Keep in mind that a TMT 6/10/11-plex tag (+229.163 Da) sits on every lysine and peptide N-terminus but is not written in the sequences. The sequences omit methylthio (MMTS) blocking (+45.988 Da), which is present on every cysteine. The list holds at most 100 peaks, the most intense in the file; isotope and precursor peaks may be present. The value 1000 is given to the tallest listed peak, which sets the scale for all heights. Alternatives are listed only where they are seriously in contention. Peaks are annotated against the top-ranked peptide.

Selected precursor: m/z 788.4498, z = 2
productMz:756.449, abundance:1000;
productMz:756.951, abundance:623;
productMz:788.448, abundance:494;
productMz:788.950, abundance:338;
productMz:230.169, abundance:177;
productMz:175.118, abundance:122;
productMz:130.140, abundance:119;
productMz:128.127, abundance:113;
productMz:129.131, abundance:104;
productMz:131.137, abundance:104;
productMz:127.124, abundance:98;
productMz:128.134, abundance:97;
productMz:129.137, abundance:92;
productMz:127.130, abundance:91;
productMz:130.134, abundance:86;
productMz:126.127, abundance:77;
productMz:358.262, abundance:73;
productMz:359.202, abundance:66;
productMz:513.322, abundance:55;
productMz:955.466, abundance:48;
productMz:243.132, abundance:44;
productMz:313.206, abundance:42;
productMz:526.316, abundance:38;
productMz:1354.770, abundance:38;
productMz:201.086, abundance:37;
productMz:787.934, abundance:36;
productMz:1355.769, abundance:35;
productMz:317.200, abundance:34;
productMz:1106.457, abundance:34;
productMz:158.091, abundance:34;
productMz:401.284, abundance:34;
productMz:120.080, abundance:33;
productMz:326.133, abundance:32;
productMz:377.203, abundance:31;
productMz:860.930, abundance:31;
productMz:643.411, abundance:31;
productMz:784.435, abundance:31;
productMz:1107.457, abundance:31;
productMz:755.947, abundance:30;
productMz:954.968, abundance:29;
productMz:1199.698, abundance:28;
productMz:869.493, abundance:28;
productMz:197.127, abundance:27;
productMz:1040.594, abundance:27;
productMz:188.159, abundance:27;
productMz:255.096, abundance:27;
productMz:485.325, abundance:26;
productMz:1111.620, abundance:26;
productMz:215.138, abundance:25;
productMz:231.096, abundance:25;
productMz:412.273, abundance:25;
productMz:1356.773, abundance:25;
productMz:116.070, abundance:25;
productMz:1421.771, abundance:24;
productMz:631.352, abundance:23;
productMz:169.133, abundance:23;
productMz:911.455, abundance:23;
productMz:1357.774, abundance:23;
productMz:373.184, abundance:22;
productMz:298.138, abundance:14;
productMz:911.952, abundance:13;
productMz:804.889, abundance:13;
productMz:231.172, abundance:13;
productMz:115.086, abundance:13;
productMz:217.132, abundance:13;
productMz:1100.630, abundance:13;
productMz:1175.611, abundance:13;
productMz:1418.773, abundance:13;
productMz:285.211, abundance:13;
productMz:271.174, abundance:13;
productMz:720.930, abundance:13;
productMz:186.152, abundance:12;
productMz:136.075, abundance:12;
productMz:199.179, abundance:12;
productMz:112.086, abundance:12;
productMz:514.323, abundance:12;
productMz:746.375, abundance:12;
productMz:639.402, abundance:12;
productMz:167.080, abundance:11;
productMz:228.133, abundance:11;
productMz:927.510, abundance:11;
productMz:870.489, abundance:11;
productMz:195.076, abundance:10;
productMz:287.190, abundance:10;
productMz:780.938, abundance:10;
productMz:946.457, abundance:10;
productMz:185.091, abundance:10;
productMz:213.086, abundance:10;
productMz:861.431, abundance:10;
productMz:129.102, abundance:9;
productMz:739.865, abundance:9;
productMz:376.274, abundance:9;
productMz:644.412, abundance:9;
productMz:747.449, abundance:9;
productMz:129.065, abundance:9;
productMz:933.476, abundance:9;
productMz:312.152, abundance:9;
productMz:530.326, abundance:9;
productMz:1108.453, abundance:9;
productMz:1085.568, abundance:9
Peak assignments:
112.086  imm(R-NH3)
126.127  tag reporter
127.124  tag reporter
127.130  tag reporter
128.127  tag reporter
128.134  tag reporter
129.131  tag reporter
129.137  tag reporter
130.134  tag reporter
130.140  tag reporter
131.137  tag reporter
158.091  y1-NH3+
175.118  y1+
230.169  whole tag
231.172  whole tag M+1
271.174  y2-NH3+
313.206  y5-H2O++
377.203  b1+
401.284  y3+
412.273  b2-CH4SO+
526.316  b3-CH4SO+
530.326  y4+
639.402  b4-CH4SO+
643.411  y5+
644.412  y5+ M+1
756.449  p-CH4SO++
756.951  p-CH4SO++ M+1
788.448  p++
788.950  p++ M+1
869.493  b6-CH4SO+
870.489  b6-CH4SO+ M+1
933.476  b6+
1100.630  y9+
1111.620  b8-CH4SO+
1175.611  b8+
1199.698  y10+
Peptide matches: {"M[+15.9949]VNLTELELIR": "probable"}
Mods: oxidation on M1
Elemental formula: C66[13C]4H123N16[15N]O21S
Error: -3.4 ppm
Intensity explained: 74%
Measured neutral mass: 1574.885 Da
Order not shown by the fragments: N3-E6

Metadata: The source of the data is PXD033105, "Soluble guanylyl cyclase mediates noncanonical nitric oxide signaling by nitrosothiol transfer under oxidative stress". Species listed for the study: Mus musculus and Rattus norvegicus. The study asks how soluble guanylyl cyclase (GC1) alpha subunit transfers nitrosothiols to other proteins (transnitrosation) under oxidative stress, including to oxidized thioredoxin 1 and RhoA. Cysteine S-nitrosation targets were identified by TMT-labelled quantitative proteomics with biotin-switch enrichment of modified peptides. The proteins underwent trypsin digestion. Acquisition instrument: Q Exactive HF.